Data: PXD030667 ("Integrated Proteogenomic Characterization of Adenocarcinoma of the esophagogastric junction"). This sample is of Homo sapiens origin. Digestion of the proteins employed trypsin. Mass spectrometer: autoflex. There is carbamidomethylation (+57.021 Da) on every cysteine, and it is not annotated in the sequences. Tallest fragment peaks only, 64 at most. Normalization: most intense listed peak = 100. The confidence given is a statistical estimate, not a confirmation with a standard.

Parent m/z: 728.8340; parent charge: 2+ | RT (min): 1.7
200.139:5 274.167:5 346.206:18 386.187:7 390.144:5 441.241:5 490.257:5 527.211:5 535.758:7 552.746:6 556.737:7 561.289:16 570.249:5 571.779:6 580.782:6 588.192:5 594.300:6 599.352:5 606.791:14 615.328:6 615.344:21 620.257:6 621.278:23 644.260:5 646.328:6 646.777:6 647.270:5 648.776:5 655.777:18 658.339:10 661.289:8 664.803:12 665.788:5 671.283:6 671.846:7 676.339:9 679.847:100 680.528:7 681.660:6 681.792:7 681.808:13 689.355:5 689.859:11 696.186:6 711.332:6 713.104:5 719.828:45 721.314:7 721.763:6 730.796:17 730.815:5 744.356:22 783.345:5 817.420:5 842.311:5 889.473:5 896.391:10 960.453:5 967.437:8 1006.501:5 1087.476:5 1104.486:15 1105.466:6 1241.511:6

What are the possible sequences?
KSHHANS[Phospho]PTAGAAK (almost certain)

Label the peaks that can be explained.
200.139  y2-H2O
346.206  y4
490.257  b4
535.758  b11-H3PO4(2+)
552.746  y11(2+)
561.289  b5
606.791  b13-H3PO4(2+)
615.344  y7
620.257  b12(2+)
621.278  y12(2+)
646.777  b13-H2O(2+)
647.270  b13-NH3(2+)
655.777  b13(2+)
664.803  y13(2+)
679.847  parent-H3PO4(2+)
719.828  parent-H2O(2+)
744.356  b7-H3PO4
896.391  y9
967.437  y10
1006.501  y11-H3PO4
1087.476  y11-NH3
1104.486  y11